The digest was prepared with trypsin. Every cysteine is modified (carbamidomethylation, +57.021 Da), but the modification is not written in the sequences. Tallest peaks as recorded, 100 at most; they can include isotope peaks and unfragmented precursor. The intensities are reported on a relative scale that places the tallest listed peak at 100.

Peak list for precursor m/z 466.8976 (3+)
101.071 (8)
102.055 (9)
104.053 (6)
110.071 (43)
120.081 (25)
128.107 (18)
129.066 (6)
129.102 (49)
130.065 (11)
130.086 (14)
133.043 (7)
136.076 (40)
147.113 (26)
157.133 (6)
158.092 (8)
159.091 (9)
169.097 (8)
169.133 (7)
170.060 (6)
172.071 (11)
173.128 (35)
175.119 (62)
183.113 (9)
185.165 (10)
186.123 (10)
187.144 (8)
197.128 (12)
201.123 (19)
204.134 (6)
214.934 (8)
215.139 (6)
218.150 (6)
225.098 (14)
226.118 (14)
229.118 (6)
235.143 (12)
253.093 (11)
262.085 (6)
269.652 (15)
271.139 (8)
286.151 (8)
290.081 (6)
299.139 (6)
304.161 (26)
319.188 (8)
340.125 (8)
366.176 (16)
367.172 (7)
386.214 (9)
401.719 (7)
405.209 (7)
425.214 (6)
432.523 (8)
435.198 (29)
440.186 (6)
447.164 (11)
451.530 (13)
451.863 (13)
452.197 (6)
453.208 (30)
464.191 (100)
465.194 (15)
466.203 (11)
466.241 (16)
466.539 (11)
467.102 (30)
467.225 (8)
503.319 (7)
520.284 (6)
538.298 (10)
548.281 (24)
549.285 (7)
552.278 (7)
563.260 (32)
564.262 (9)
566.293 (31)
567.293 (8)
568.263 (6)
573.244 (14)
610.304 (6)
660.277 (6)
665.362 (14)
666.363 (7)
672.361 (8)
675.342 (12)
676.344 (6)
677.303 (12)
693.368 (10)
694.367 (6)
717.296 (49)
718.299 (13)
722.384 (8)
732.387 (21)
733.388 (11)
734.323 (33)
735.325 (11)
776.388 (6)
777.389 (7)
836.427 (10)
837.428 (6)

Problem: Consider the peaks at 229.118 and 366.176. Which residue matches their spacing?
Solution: Measured gap 137.058 versus residue mass 137.059: a match to histidine (H).

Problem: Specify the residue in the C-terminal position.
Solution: R (arginine).

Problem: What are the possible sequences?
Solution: IDHSLVGNVCER
Assignment confidence: 0.99

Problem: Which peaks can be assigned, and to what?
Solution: 175.119 y1, 304.161 y2, 464.191 y3, 563.260 y4, 677.303 y5, 734.323 y6, 229.118 b2, 366.176 b3, 453.208 b4, 566.293 b5, 665.362 b6, 722.384 b7, 836.427 b8, 158.092 y1-NH3, 286.151 y2-H2O, 447.164 y3-NH3, 660.277 y5-NH3, 717.296 y6-NH3, 435.198 b4-H2O, 548.281 b5-H2O, 201.123 a2, 425.214 a4, 538.298 a5, 172.071 internal-GN, 225.098 internal-HS, 253.093 internal-DH, 262.085 internal-CE-CO, 271.139 internal-VGN, 290.081 internal-CE, 340.125 internal-DHS, 102.055 E immonium, 110.071 H immonium, 133.043 C(cam) immonium, 465.194 y3 M+1, 549.285 b5-H2O M+1, 564.262 y4 M+1, 567.293 b5 M+1, 666.363 b6 M+1, 718.299 y6-NH3 M+1, 735.325 y6 M+1, 837.428 b8 M+1

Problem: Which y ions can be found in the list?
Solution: y1, y2, y3, y4, y5 and y6.

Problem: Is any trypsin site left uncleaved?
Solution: Count: 0.

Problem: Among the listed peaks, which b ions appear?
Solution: b2, b3, b4, b5, b6, b7 and b8.

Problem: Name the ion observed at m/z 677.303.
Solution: The identity of the m/z 677.303 peak is y5: the last 5 residues (NVCER), charge 1+.